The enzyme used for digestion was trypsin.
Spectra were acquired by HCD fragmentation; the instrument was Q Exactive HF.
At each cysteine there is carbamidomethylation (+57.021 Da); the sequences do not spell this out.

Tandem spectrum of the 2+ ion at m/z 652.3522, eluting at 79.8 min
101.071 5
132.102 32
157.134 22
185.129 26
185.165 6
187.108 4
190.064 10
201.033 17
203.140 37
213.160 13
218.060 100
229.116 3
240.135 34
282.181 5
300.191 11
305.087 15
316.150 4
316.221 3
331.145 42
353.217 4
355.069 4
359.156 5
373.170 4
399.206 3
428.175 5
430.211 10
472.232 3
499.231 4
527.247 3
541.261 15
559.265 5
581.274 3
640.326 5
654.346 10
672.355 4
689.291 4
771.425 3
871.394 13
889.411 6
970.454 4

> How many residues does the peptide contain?
13 amino acid residues.

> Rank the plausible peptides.
GCIVGSDLSVLAL - 99%

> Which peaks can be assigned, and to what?
132.102 is y1, 185.129 is y2-H2O, 185.165 is internal IV-CO, 187.108 is internal SV, 190.064 is a2, 203.140 is y2, 213.160 is internal IV, 218.060 is b2, 282.181 is internal LSV-H2O, 300.191 is internal LSV, 316.150 is internal SDL, 316.221 is y3, 331.145 is b3, 359.156 is internal VGSD, 373.170 is internal GSDL, 430.211 is b4, 689.291 is b7, 871.394 is b9-H2O, 889.411 is b9

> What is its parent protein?
40S ribosomal protein S6 (SMACR_06262, A0A8S8ZJN1), residues 80 to 92.

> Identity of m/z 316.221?
m/z 316.221 is assigned as y3, that is, the last 3 residues (LAL), charge 1+.

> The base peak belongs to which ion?
m/z 218.060 is b2: the first 2 residues (GC), charge 1+.